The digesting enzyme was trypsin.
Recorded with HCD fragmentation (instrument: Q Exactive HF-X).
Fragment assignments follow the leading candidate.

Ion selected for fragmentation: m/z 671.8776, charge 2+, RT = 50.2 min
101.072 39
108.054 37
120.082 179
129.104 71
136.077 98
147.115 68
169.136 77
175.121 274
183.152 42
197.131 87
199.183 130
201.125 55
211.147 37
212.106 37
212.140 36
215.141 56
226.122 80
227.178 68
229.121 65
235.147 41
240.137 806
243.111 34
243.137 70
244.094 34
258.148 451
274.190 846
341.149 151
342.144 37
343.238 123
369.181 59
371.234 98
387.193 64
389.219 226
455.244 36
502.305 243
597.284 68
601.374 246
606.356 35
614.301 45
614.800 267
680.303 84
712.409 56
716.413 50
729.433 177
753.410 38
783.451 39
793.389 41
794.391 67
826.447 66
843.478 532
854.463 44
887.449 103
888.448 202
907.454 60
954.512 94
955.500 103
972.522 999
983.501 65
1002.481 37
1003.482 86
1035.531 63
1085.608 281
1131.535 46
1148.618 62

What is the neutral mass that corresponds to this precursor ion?
The neutral mass is 1341.741 Da, from (m/z − 1.00728) × 2.

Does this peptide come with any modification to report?
The answer is no.

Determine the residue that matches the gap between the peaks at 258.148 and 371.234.
The spacing of 113.086 matches leucine or isoleucine (L/I), whose residue mass is 113.084.

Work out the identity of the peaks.
y8 at 972.522, y2 at 274.190, b3-H2O at 240.137, y7 at 843.478, b3 at 258.148, y9 at 1085.608, y1 at 175.121, y5 at 601.374, y4 at 502.305, y3 at 389.219, y6 at 729.433, int(LI-CO) at 199.183, a4 at 343.238, y8-NH3 at 955.500, b4 at 371.234, y8-H2O at 954.512, int(IE) at 243.137, int(LI) at 227.178, y7-NH3 at 826.447, int(LD) at 229.121, int(IE-CO) at 215.141, y6-NH3 at 712.409, int(SL) at 201.125, imm(Q) at 101.072, int(EN) at 244.094, int(NQ) at 243.111

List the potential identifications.
  GSLIENQVLDVR: 99%

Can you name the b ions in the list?
b3 and b4.

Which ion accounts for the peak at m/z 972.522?
That peak, m/z 972.522, is y8: the last 8 residues (ENQVLDVR), charge 1+.

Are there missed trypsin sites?
Missed sites: 0.

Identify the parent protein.
Sucrose-6-phosphate hydrolase (KII88_00985, A0AB35FXG6, Leuconostoc gelidum), residues 186 to 197; the same sequence is also encoded elsewhere (other genes: 1).